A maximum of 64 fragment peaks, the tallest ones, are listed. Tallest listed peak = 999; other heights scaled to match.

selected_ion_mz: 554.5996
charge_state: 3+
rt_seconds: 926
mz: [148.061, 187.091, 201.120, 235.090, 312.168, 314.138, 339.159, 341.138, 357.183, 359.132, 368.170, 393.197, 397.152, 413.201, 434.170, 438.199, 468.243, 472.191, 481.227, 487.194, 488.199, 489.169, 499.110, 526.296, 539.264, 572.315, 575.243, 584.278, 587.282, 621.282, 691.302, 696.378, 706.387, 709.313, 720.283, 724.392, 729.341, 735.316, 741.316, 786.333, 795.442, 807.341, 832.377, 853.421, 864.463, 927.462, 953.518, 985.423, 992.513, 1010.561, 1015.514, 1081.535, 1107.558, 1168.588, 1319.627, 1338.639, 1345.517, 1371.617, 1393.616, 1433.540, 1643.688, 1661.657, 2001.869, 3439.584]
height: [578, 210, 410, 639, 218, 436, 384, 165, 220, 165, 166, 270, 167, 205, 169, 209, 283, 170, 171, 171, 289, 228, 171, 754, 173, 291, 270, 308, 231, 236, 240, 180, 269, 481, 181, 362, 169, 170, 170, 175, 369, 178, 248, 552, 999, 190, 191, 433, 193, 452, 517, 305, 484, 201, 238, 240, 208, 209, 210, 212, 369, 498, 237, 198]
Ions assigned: 148.061 -> y1 +E, 235.090 -> y2 +S, 709.313 -> y8, 413.201 -> b4, 526.296 -> b5 +L, 724.392 -> b7 +PT, 795.442 -> b8 +A, 953.518 -> b10 +SA, 1081.535 -> b12 +GA, 1168.588 -> b13 +S, 691.302 -> y8-18, 706.387 -> b7-18, 864.463 -> b9-18, 992.513 -> b11-18, 1338.639 -> b15-18, 314.138 -> int PDT, 357.183 -> int PTAS
Interpretation: VPDTLPTASAGASTSASE 99%
Molecular formula: C68H112N18O30; Precursor mass error: -1.3 ppm; Cleavages seen: 9 of 17; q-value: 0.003; From protein: IST1 homolog (IST1, P53990); Organism: Homo sapiens; Order taken from the database: V1-T4, P6-T7, S9-A10, G11-A12, T14-A16

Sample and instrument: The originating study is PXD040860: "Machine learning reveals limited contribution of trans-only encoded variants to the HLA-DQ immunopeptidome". The sample under study is from Homo sapiens. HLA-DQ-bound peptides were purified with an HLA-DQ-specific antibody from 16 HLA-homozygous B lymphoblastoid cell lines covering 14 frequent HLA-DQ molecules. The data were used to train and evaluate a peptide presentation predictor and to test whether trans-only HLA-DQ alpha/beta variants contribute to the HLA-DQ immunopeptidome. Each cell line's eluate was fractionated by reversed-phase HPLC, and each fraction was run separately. The sample: run type: fraction series; strain: IHW09052; material: HLA-homozygous B lymphoblastoid cells; medium: RPMI with 15% fetal bovine serum and sodium pyruvate; extract: HLA-DQ-bound peptides (SPVL3 antibody affinity eluate); fraction: RP-HPLC fraction 18. Digestion enzyme: none used. What were the spectra measured on? TripleTOF 5600.